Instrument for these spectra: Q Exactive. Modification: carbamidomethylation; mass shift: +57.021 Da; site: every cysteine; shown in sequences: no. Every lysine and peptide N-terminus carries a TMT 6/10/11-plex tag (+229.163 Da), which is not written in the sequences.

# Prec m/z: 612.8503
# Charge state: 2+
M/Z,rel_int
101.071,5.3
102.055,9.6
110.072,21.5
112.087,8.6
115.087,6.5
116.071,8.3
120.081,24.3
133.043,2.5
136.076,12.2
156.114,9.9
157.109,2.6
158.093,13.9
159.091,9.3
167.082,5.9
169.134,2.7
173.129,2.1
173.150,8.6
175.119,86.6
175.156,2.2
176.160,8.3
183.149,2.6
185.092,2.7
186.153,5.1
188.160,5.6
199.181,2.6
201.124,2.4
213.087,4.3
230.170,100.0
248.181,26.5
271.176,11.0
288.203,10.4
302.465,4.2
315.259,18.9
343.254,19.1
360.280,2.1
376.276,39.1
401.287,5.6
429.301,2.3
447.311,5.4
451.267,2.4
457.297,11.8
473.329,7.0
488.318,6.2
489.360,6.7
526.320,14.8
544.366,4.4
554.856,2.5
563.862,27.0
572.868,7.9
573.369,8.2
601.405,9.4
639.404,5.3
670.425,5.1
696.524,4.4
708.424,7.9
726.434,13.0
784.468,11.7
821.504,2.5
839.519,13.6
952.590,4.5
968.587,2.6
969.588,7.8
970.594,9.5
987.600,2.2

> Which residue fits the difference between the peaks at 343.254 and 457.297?
The gap amounts to 114.043; the matching residue is asparagine (N) at residue mass 114.043.

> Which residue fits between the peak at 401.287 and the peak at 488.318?
The gap equals 87.031 and corresponds to serine (S), which has a residue mass of 87.032.

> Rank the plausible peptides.
INS(ph)LSLIR
Match confidence: 99%

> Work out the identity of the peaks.
y1 at 175.119; y2 at 288.203; y3 at 401.287; y4 at 488.318; y5 at 601.405; b1 at 343.254; b2 at 457.297; y1-H2O at 157.109; y1-NH3 at 158.093; y2-NH3 at 271.176; y6-H3PO4 at 670.425; y7-H3PO4 at 784.468; b3-H3PO4 at 526.320; b4-H3PO4 at 639.404; b5-H3PO4 at 726.434; b6-H3PO4 at 839.519; a1 at 315.259; a2 at 429.301; precursor-H3PO4++ at 563.862; internal-LS-CO at 173.129; internal-LS at 201.124; immonium R-NH3 at 112.087; whole tag at 230.170

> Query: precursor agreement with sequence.
Theoretical m/z = 612.8494, thus error = +1.5 ppm.